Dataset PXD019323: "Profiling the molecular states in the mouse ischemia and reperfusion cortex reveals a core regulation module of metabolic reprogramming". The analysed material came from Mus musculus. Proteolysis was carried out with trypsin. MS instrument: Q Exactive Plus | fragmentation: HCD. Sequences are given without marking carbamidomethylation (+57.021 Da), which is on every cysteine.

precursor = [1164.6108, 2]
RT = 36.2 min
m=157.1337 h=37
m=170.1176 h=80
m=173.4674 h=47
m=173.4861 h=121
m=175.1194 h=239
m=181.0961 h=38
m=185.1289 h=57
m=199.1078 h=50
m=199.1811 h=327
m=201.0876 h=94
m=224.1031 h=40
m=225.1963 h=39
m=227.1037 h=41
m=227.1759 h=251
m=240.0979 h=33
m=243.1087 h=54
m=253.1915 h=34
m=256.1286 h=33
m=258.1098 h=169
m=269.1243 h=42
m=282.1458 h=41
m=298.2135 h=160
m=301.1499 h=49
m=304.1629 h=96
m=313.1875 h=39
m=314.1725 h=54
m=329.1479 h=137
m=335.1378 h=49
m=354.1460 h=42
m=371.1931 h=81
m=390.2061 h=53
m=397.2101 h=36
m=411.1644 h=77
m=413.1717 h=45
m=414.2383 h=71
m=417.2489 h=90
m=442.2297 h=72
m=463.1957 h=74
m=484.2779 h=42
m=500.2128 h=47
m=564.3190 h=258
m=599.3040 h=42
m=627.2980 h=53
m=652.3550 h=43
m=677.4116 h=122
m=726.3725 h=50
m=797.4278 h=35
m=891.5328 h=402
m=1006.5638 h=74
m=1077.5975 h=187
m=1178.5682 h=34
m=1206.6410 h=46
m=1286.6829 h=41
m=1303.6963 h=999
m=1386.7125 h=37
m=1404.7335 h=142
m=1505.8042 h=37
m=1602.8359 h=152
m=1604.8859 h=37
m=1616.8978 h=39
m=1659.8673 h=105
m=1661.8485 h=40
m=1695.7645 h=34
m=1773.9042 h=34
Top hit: IIAEGANGPTTPEADK(+86.04)IFLER
Conf.: 0.90
Theoretical neutral mass: 2327.2009 Da; Error: +2.6 ppm; Matched intensity: 78%; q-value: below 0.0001; Source protein: Glutamate dehydrogenase 1, mitochondrial (Glud1, P26443); Position in protein: 400-420; Protein's organism: Mus musculus
Identified fragments: 157.1337 internal IA-28, 175.1194 y1, 181.0961 internal PT-18, 185.1289 internal IA, 199.1078 internal PT, 199.1811 a2, 201.0876 internal AE, 227.1037 internal PE, 227.1759 b2, 240.0979 internal AEG-18, 243.1087 internal GAN, 256.1286 internal GPT, 258.1098 internal AEG, 269.1243 internal NGP, 298.2135 b3, 304.1629 y2, 314.1725 internal IAE, 329.1479 internal AEGA, 371.1931 internal IAEG, 390.2061 internal FLE, 397.2101 internal PTTP, 417.2489 y3, 484.2779 b5, 564.3190 y4, 627.2980 internal PEADK(+86.04), 652.3550 y10(2+), 726.3725 b8, 891.5328 y6, 1006.5638 y7, 1077.5975 y8, 1206.6410 y9, 1286.6829 y10-17, 1303.6963 y10, 1404.7335 y11, 1505.8042 y12, 1602.8359 y13, 1659.8673 y14, 1773.9042 y15